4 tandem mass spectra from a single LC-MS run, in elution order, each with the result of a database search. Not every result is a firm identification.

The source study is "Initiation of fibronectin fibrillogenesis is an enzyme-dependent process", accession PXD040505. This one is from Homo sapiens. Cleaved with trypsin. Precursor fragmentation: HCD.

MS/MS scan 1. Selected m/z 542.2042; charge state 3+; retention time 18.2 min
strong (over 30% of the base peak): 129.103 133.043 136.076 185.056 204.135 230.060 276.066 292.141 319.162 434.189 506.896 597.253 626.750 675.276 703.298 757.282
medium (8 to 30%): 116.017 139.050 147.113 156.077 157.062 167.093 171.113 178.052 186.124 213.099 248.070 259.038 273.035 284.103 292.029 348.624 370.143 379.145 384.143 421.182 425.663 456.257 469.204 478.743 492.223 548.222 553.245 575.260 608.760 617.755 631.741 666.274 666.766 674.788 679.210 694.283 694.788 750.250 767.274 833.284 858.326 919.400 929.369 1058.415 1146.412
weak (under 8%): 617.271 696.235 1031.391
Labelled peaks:
  147.11 y1 +K
  204.14 y2 +G
  319.16 y3 +D
  434.19 y4 +D
  597.25 y5 +Y
  757.28 y6 +C(cam)
  379.15 y6²⁺
  858.33 y7 +T
  929.37 y8 +A
  1058.42 y9 +E
  626.75 y10²⁺ +H(cam)
  675.28 y11²⁺ +P
  276.07 b2 +C(cam)D
  284.10 b4²⁺ +PH(cam)
  696.24 b5 +E
  348.62 b5²⁺
  767.27 b6 +A
  384.14 b6²⁺
  129.10 y1-H2O
  186.12 y2-H2O
  370.14 y6-H2O²⁺
  666.27 y11-H2O²⁺
  666.77 y11-NH3²⁺
  425.66 b7-H2O²⁺
  133.04 a1
  248.07 a2
  292.14 internal-PH(cam)
  421.18 internal-PH(cam)E
  492.22 internal-PH(cam)EA
  136.08 immonium Y
Likeliest peptide: C(cam)DPH(cam)EATC(cam)YDDGK (prob. 0.90)
Precursor error: -1.4 ppm; Precursor neutral mass: 1623.591 Da

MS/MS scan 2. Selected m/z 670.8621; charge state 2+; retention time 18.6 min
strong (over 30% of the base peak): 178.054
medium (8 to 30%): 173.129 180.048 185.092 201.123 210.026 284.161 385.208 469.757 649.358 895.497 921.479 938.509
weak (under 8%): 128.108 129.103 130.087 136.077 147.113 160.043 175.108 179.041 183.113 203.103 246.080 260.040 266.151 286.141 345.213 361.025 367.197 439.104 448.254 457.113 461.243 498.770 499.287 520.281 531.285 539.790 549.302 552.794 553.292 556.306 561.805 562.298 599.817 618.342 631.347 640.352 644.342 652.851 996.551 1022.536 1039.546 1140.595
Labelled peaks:
  147.11 y1 +K
  345.21 y3 +PT
  499.29 y5 +PG
  556.31 y6 +G
  938.51 y9 +PK(carb)N
  469.76 y9²⁺
  1039.55 y10 +T
  520.28 y10²⁺
  1140.60 y11 +T
  201.12 b2 +VT
  129.10 y1-H2O
  130.09 y1-NH3
  1022.54 y10-NH3
  561.81 y11-H2O²⁺
  562.30 y11-NH3²⁺
  183.11 b2-H2O
  284.16 b3-H2O
  385.21 b4-H2O
  921.48 b9-H2O
  461.24 b9-H2O²⁺
  173.13 a2
Likeliest peptide: VTTTPK(carb)NGPGPTK (prob. 0.90)
Precursor error: +0.1 ppm; Precursor neutral mass: 1339.710 Da

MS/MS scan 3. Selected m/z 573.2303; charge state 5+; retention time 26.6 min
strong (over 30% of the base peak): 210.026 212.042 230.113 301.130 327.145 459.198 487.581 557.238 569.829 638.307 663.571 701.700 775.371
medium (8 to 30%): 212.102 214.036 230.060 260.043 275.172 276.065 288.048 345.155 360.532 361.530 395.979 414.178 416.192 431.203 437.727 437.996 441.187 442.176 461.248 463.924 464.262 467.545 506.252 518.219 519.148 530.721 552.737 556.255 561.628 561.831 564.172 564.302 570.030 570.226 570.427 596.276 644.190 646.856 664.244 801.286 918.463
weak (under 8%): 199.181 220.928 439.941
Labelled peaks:
  275.17 y2 +QK
  461.25 y3 +W
  775.37 y6 +GEQ
  437.73 y7²⁺ +V
  506.25 y8²⁺ +H
  638.31 y10²⁺ +TY
  487.58 y12³⁺ +GK
  518.22 y21⁵⁺
  276.07 b2 +C(cam)D
  644.19 b10²⁺
  701.70 b11²⁺ +D
  663.57 b16³⁺
  801.29 b20³⁺
  569.83 parent-NH3⁵⁺
  570.03 parent-NH3⁵⁺+i
  570.23 parent-NH3⁵⁺+2i
  570.43 parent-NH3⁵⁺+3i
Likeliest peptide: C(cam)DPHEATC(cam)YDDGKTYHVGEQWQK plus a calcium ion in place of two protons (+37.947 Da), site not determined (prob. 0.40)
Precursor neutral mass: 2861.115 Da

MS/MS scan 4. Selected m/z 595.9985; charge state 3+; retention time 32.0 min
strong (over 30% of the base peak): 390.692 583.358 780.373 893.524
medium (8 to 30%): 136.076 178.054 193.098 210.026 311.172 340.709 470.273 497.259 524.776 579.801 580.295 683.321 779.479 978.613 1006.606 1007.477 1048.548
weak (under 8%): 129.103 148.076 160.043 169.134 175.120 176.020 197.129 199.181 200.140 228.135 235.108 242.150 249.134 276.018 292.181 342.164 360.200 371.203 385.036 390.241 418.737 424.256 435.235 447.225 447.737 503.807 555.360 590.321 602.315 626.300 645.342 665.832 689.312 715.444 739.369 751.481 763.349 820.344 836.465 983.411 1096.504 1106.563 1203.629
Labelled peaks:
  175.12 y1 +R
  360.20 y3 +GQ
  497.26 y4 +H
  249.13 y4²⁺
  626.30 y5 +E
  683.32 y6 +G
  342.16 y6²⁺
  780.37 y7 +P
  390.69 y7²⁺
  1106.56 y10 +VNL
  1203.63 y11 +P
  602.32 y11²⁺
  371.20 b3 +RVD
  470.27 b4 +V
  583.36 b5 +I
  292.18 b5²⁺
  340.71 b6²⁺ +P
  779.48 b7 +V
  390.24 b7²⁺
  893.52 b8 +N
  1006.61 b9 +L
  503.81 b9²⁺
  763.35 y7-NH3
  555.36 a5
  751.48 a7
  978.61 a9
  590.32 parent-NH3³⁺
  169.13 internal-PV-CO
  197.13 internal-PV
  200.14 internal-NL-CO
  228.14 internal-NL
  311.17 internal-PVN
  424.26 internal-IPVN
Likeliest peptide: RVDVIPVNLPGEHGQR (prob. 0.99)
Precursor error: +5.1 ppm; Precursor neutral mass: 1784.974 Da; Specificity: one end was not made by the enzyme